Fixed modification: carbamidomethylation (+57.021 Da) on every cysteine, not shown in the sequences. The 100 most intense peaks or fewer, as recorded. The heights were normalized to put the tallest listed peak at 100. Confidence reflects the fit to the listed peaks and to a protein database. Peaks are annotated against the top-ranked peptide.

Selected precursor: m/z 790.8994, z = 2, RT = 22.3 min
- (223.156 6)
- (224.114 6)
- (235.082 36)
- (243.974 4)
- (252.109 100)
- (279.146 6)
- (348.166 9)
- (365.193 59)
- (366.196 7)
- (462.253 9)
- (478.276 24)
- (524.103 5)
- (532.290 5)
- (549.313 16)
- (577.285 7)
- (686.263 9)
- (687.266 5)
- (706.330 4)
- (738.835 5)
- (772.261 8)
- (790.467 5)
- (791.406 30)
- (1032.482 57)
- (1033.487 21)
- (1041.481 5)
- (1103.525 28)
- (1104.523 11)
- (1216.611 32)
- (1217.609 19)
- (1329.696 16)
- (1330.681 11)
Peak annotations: 224.114 -> a2, 235.082 -> b2-NH3, 252.109 -> b2, 348.166 -> b3-NH3, 365.193 -> b3, 366.196 -> b3 isotope, 462.253 -> y4, 478.276 -> b4, 532.290 -> b5-NH3, 549.313 -> b5, 577.285 -> y5, 686.263 -> internal PTQEDD, 687.266 -> internal PTQEDD isotope, 706.330 -> y6, 1032.482 -> y9, 1033.487 -> y9 isotope, 1103.525 -> y10, 1104.523 -> y10 isotope, 1216.611 -> y11, 1217.609 -> y11 isotope, 1329.696 -> y12
Possible sequences:
1) NHILAPTQEDDSIK 99%
Elemental formula: C67H109N19O25; Theoretical neutral mass: 1579.7842 Da; Precursor error: +0.0 ppm; Intensity explained: 85%; Backbone bonds with an ion: 7 of 13; Precursor neutral mass: 1579.784 Da

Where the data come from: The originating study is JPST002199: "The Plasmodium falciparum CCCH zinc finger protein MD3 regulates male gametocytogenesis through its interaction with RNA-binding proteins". The sample: organism: Plasmodium falciparum. Proteins were proteolysed with trypsin. Fragmentation = HCD.